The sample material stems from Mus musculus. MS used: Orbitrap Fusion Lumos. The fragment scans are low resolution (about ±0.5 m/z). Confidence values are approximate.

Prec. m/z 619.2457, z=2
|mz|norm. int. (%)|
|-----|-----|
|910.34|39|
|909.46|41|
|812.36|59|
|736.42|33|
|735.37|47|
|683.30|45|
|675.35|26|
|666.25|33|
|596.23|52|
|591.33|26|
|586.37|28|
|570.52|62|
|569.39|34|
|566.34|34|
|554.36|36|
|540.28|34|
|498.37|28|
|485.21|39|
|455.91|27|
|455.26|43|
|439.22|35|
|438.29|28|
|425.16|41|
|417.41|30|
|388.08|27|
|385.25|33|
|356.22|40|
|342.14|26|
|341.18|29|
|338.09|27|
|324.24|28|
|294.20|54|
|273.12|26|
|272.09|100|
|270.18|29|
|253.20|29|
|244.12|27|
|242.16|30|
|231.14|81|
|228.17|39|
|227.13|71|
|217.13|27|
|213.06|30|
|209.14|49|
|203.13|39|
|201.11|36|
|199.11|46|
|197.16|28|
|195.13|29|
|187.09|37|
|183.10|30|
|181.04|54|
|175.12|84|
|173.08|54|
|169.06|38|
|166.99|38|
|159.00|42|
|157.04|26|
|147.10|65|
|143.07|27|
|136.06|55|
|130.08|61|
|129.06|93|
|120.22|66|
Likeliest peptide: FT(ph)PEEEMFK
Chance of being right: 99%
Chemical formula: C53H77N10O20PS
Calculated monoisotopic mass: 1236.4774 Da
Taxon: Mus musculus
Order not fixed by the main ion series: F1-T2
Ions assigned:
  129.06 y(1)-H2O
  147.10 y(1)
  231.14 b(2)-H3PO4
  294.20 y(2)
  425.16 y(3)
  455.26 y(7)(2+)
  554.36 y(4)
  570.52 precursor-H3PO4(2+)
  586.37 b(5)-H3PO4
  666.25 b(5)-H2O or y(5)-NH3
  683.30 y(5)
  812.36 y(6)
  909.46 y(7)